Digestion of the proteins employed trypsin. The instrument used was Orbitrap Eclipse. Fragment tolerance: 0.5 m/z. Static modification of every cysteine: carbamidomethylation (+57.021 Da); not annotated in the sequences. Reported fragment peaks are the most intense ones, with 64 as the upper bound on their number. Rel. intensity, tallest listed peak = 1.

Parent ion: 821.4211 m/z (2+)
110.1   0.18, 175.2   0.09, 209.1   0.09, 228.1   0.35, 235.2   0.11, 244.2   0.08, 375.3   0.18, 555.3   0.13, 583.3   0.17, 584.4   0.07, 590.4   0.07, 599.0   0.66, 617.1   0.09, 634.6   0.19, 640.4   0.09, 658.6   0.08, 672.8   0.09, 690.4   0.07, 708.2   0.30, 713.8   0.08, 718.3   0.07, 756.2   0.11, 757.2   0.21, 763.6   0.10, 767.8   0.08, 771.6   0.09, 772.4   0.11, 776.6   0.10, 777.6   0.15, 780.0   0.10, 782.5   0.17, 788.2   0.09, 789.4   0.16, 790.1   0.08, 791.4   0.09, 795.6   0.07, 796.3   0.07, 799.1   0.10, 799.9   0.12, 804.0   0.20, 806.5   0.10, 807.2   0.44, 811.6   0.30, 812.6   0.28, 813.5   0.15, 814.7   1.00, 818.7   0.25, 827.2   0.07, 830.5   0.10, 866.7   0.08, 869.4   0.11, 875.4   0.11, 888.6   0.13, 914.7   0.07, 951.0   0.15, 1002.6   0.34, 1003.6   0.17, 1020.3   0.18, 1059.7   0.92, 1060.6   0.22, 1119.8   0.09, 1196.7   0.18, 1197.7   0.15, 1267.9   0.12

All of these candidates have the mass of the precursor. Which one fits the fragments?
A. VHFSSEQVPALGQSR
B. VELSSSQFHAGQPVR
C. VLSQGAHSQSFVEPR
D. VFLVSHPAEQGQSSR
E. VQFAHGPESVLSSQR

Answer: E
Matched ions (b and y): 5 for A, 2 for B, 3 for C, 7 for D and 16 for E.

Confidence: confident, 99%
Peak identities: 175.2 y(1); 590.4 y(5); 776.6 y(7); 1002.6 y(9); 1059.7 y(10); 1196.7 y(11); 599.0 y(11)++; 1267.9 y(12); 634.6 y(12)++; 708.2 y(13)++; 228.1 b(2); 375.3 b(3); 583.3 b(5); 640.4 b(6); 866.7 b(8); 888.6 y(8)-NH3; 110.1 Imm-H; 584.4 b(5) M+1; 1003.6 y(9) M+1; 1060.6 y(10) M+1; 1197.7 y(11) M+1